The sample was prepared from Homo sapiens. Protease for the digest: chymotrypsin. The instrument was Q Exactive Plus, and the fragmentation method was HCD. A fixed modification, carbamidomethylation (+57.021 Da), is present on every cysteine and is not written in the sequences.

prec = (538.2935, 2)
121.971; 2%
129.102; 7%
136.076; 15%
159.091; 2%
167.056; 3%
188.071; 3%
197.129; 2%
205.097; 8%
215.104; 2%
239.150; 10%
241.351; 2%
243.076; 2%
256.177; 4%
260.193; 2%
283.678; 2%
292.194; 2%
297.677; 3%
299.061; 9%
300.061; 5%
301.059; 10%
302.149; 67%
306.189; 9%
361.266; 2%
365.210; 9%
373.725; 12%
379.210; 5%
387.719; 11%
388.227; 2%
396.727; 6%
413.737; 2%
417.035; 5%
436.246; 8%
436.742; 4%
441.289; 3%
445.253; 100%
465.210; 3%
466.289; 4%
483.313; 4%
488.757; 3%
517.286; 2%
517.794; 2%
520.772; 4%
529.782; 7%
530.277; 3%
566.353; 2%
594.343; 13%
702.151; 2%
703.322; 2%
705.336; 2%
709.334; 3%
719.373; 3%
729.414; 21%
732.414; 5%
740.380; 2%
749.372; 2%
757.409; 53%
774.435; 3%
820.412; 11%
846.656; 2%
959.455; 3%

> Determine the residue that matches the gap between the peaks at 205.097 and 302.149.
The gap comes to 97.052. The residue that fits is proline (P), residue mass 97.053.

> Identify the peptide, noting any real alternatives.
VRARQYPW [99%]

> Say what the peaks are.
y2 at 302.149 | b6-NH3 at 757.409 | imm Y at 136.076 | b5-NH3 at 594.343 | y6 at 820.412 | b6++ at 387.719 | b2-NH3 at 239.150 | b5++ at 306.189 | b7++ at 436.246 | y1 at 205.097 | parent-NH3++ at 529.782 | b6-NH3++ at 379.210 | b4 at 483.313 | b4-NH3 at 466.289 | b2 at 256.177 | y3 at 465.210 | y7++ at 488.757 | b5-NH3++ at 297.677 | b6 at 774.435 | y5 at 749.372 | imm W at 159.091